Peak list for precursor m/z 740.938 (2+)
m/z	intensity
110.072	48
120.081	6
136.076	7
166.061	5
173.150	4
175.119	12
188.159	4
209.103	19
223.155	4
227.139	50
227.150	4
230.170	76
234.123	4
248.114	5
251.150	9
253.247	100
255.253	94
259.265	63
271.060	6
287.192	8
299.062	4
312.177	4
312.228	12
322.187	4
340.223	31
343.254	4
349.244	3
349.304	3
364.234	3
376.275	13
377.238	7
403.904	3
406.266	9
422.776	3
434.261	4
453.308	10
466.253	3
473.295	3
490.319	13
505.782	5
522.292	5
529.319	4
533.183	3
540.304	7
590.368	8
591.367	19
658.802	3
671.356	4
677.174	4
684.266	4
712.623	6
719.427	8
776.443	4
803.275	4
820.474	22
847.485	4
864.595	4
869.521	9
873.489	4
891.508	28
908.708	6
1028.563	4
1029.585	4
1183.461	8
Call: [+42.0106]-ALILHATQTNK[+229.1629]
Confidence: confident, 99%
Elemental formula: C63[13C]4H114N17[15N]O19 | Calculated mass: 1479.8612 Da | Cleavages seen: 9 of 10 | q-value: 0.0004 | From protein: Elongation factor 1-gamma (KIW84_015908, A0A9D5BRZ7) | Protein's organism: Pisum sativum | Measured neutral mass: 1479.861 Da
Peak labels: {"230.17": "cleaved tag", "227.14": "b(2)", "110.07": "imm H", "340.22": "b(3)", "891.51": "y(6)", "820.47": "y(5)", "591.37": "y(3)", "376.28": "y(1)", "490.32": "y(2)", "312.23": "a(3)", "453.31": "b(4)", "719.43": "y(4)", "590.37": "b(5)", "505.78": "y(7)-H2O++", "1028.56": "y(7)", "322.19": "LHA internal", "873.49": "b(8)-NH3", "473.30": "y(2)-NH3", "364.23": "ILH internal"}

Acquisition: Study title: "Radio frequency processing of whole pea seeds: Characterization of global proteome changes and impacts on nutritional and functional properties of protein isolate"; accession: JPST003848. Material from Lathyrus oleraceus subsp. oleraceus was analysed. Sample details: material: seed protein isolate. Digestion of the proteins employed trypsin. Acquired on Q Exactive.